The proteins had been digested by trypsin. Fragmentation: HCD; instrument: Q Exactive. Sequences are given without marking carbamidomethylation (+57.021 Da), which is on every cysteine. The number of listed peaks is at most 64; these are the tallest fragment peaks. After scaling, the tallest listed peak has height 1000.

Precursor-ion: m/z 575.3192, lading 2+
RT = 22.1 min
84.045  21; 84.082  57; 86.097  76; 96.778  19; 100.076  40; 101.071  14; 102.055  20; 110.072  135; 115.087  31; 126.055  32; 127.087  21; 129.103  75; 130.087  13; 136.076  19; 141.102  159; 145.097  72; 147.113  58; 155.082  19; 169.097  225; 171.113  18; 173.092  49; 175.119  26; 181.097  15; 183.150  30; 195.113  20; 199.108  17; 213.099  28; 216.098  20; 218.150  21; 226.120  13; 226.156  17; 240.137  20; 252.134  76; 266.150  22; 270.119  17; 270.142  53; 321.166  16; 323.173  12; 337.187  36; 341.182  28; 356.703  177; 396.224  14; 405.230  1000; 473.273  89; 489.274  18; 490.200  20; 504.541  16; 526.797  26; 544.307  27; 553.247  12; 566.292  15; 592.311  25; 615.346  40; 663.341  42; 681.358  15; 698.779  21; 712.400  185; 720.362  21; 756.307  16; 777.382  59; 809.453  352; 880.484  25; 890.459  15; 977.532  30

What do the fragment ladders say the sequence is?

For the precursor at m/z 575.3192 in charge state 2+, the neutral mass is 1148.624 Da.

y series, read from the C-terminus, starting from water plus a proton (19.018):
y1 147.113: +128.095 = K
y2 218.150: +71.037 = A
y? 473.273: +255.123 = an unassigned stretch
y? 544.307: +71.034 = A
y? 615.346: +71.039 = A
y? 712.400: +97.054 = P
y? 809.453: +97.053 = P
y? 880.484: +71.031 = A
y? 977.532: +97.048 = P
From the final y ion to the whole peptide (MH+): 172.10 = a gap (could be A + T, in either order)

b-ion ladder, read starting at the N-terminus, from a single proton (1.007):
b2 173.092: +172.085 = a gap (could be A + T, in either order)
b3 270.142: +97.050 = P
b4 341.182: +71.040 = A

From these steps alone: [172.085 Da]PAPPAA[255.123 Da]AK.

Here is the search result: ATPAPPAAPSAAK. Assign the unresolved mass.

AT accounts for the 172.085 gap (calc. 172.085).
PSA accounts for the 255.123 gap (calc. 255.122).
Whole peptide: calculated 1148.619 Da, measured 1148.624.

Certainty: very high, 99%
Labelled peaks:
y9^2	405.230
y9	809.453
internal PA	169.097
y8	712.400
y8^2	356.703
internal PA-CO	141.102
y5	473.273
b3-H2O	252.134
y1-H2O	129.103
a2	145.097
y1	147.113
K-NH3 immonium	84.082
b3	270.142
b2	173.092
y7	615.346
internal APPA	337.187
y11	977.532
b4	341.182
y6	544.307
y10	880.484
internal PAP	266.150
y2	218.150
internal PAA	240.137
internal PP	195.113
b2-H2O	155.082
internal TP-CO	171.113
y11^2	489.274
internal TP	199.108
internal TP-H2O	181.097
y9-H2O^2	396.224
y1-NH3	130.087
b4-H2O	323.173